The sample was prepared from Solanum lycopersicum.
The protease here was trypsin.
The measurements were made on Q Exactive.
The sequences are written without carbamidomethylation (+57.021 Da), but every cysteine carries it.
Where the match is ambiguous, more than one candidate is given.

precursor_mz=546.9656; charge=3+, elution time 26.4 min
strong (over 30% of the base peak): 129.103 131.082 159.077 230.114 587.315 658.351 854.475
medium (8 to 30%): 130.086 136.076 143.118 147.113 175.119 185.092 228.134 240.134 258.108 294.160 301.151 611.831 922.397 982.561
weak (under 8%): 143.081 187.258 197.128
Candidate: SAAAVQEKPVAPSQQK, high
Mods: none; Formula: C70H119N21O24; Theoretical neutral mass: 1637.8737 Da; Error: +0.8 ppm; Bond coverage: 8 of 15; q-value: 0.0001; From protein: cysteine--tRNA ligase (A0A3Q7GDD1); Residues: 558-573
Explained peaks: {"131.082": "a2+", "854.475": "y8+", "159.077": "b2+", "587.315": "y5+", "129.103": "y1-H2O+", "230.114": "b3+", "658.351": "y6+", "611.831": "y11-NH3++", "301.151": "b4+", "147.113": "y1+", "228.134": "internal-VQ", "294.160": "y5++", "982.561": "y9+", "130.086": "y1-NH3+", "185.092": "internal-PS", "258.108": "internal-QE", "143.081": "internal-AA", "197.128": "internal-PV"}